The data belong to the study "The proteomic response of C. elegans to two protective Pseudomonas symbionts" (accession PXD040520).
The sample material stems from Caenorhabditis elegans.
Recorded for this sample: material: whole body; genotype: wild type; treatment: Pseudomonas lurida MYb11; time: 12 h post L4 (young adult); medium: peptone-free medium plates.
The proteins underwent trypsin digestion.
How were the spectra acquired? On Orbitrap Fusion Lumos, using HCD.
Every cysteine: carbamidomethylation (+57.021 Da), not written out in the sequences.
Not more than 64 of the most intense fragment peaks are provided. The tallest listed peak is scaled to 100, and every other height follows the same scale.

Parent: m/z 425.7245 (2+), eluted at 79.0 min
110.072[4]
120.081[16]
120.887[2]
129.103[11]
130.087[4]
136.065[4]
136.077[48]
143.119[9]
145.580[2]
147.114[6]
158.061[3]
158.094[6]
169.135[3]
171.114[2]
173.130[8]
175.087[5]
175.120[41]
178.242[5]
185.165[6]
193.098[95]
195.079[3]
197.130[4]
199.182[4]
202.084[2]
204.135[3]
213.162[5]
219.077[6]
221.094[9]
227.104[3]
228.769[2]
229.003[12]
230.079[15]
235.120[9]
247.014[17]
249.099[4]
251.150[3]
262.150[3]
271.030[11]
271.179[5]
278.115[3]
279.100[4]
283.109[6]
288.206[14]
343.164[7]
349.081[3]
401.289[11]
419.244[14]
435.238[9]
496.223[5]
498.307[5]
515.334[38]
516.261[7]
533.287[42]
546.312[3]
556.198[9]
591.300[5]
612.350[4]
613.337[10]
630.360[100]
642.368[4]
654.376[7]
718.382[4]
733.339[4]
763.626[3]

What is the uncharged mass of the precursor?
849.434 Da, i.e. (m/z − 1.00728) × 2.

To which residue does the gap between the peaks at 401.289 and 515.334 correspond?
The observed gap, 114.045, agrees with the residue mass of asparagine (N), 114.043.

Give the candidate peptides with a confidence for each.
GYDNLLR (firm)

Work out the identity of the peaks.
y(1) = 175.120, y(2) = 288.206, y(3) = 401.289, y(4) = 515.334, y(5) = 630.360, b(2) = 221.094, y(1)-NH3 = 158.094, y(2)-NH3 = 271.179, y(4)-NH3 = 498.307, y(5)-H2O = 612.350, y(5)-NH3 = 613.337, a(2) = 193.098, internal DN-CO = 202.084, internal DN = 230.079, internal YD = 279.100, internal DNL = 343.164, imm(Y) = 136.077

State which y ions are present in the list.
y1, y2, y3, y4 and y5.

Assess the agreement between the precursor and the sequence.
From the calculated m/z, 425.7245, an error of 0.0 ppm follows.